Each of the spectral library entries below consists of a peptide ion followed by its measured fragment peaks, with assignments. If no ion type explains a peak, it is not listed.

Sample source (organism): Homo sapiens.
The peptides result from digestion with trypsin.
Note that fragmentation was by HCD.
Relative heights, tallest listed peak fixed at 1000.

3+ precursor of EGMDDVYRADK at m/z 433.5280
102.056(86) <a1>
104.053(500) <immonium M>
112.087(35) <immonium R-NH3>
129.103(104) <y1-H2O>
130.087(127) <y1-NH3>
136.076(75) <immonium Y>
147.113(163) <y1>
169.061(192) <b2-H2O>
203.066(41) <DD-CO internal>
231.061(83) <DD internal>
247.075(40) <MD internal>
300.101(220) <b3-H2O>
326.674(109) <y5++>
362.102(50) <MDD internal>
371.506(46) <y9+++>
376.209(310) <y6++>
415.127(37) <b4-H2O>
482.230(171) <y8-H2O++>
489.278(49) <y4>
491.236(1000) <y8++>
506.236(65) <YRAD internal>
547.751(48) <y9-H2O++>
556.756(185) <y9++>
576.263(32) <y10-H2O++>
585.267(137) <y10++>
634.331(66) <y5-H2O>
652.342(341) <y5>
751.411(105) <y6>
866.438(53) <y7>
981.465(68) <y8>
Reliability: confident

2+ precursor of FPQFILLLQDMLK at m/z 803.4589
120.080(614) <immonium F>
129.102(660) <y1-H2O>
130.086(200) <y1-NH3>
147.112(413) <y1>
198.123(195) <PQ-CO internal>
199.179(373) <IL-CO internal>
217.132(393) <a2>
226.118(1000) <PQ internal>
227.174(481) <IL internal>
233.163(196) <FI-CO internal>
242.149(168) <LQ internal>
244.091(166) <QD internal>
245.127(305) <b2>
248.138(149) <QF-CO internal>
260.196(307) <y2>
261.158(223) <FI internal>
276.133(150) <QF internal>
340.258(126) <ILL internal>
355.175(200) <b3-H2O>
357.175(292) <LQD internal>
373.185(951) <b3>
374.242(290) <FIL internal>
389.217(121) <QFI internal>
391.235(244) <y3>
486.269(296) <PQFI internal>
488.216(115) <LQDM internal>
492.258(185) <a4>
506.262(354) <y4>
520.252(238) <b4>
599.352(189) <PQFIL internal>
605.343(180) <a5>
617.292(168) <y5-NH3>
633.336(142) <b5>
634.319(358) <y5>
712.441(133) <PQFILL internal>
746.419(144) <b6>
747.403(614) <y6>
859.506(121) <b7>
860.487(564) <y7>
973.570(785) <y8>
1086.653(480) <y9>
1233.724(529) <y10>
1344.758(160) <y11-NH3>
1361.780(205) <y11>
Reliability: confident

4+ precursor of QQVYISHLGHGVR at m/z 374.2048
101.072(39) <a1>
110.072(284) <immonium H>
136.076(820) <immonium Y>
175.119(165) <y1>
195.088(45) <GH internal>
197.103(40) <SH-CO internal>
223.155(31) <HL-CO internal>
225.098(393) <SH internal>
234.638(71) <y4++>
235.144(143) <VY-CO internal>
239.114(101) <b2-H2O>
240.098(261) <b2-NH3>
249.160(239) <YI-CO internal>
251.150(65) <HL internal>
257.124(39) <b2>
259.149(85) <y7+++>
263.139(48) <VY internal>
263.148(42) <y5++>
277.155(29) <YI internal>
288.159(103) <y8+++>
319.690(85) <y6++>
325.854(87) <y9+++>
331.209(208) <y3>
338.182(327) <b3-H2O>
339.166(91) <b3-NH3>
369.702(230) <parent-H2O++++>
369.953(146) <parent-NH3++++>
380.208(144) <y10+++>
388.220(415) <y7++>
422.730(98) <y8-H2O++>
431.735(1000) <y8++>
468.268(73) <y4>
479.273(43) <y9-H2O++>
488.277(329) <y9++>
501.246(368) <b4-H2O>
525.289(546) <y5>
569.810(262) <y10++>
614.330(61) <b5-H2O>
638.373(512) <y6>
862.464(79) <y8>
Reliability: confident

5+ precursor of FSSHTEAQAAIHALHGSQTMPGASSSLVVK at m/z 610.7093
110.072(325) <immonium H>
120.081(411) <immonium F>
129.103(159) <y1-H2O>
130.087(150) <y1-NH3>
147.113(260) <y1>
155.082(500) <PG internal>
207.113(121) <a2>
226.119(276) <PGA internal>
246.182(390) <y2>
300.192(128) <SLV internal>
345.250(241) <y3>
444.695(123) <b8++>
458.337(147) <y4>
459.196(130) <b4>
463.770(219) <y10-H2O++>
472.775(1000) <y10++>
480.213(179) <b9++>
515.736(127) <b10++>
545.367(529) <y5>
625.305(350) <b18+++>
632.399(599) <y6>
640.806(200) <b12++>
641.309(224) <b12++ iso1>
658.987(391) <b19+++>
676.325(208) <b13++>
719.432(820) <y7>
732.866(130) <b14++>
733.366(146) <b14++ iso1>
790.468(263) <y8>
801.396(209) <b15++>
829.480(148) <y9-H2O>
847.490(629) <y9>
864.418(183) <b17-H2O++>
873.423(166) <b17++>
888.387(150) <b8>
926.532(241) <y10-H2O>
944.543(692) <y10>
959.418(148) <b9>
978.971(393) <b19-H2O++>
1030.461(324) <b10>
1053.501(122) <b20++>
1143.547(224) <b11>
Reliability: confident

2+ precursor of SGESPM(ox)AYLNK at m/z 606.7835
117.066(105) <a2>
129.102(122) <y1-H2O>
130.086(64) <y1-NH3>
145.061(435) <b2>
147.113(118) <y1>
187.072(87) <GE internal>
199.071(117) <ES-H2O internal>
217.082(362) <ES internal>
261.156(391) <y2>
274.105(582) <b3>
343.127(121) <b4-H2O>
361.136(161) <b4>
374.240(176) <y3>
537.300(141) <y4>
788.428(293) <y7-CH4SO>
852.431(1000) <y7>
939.469(493) <y8>
1068.493(86) <y9>
Reliability: confident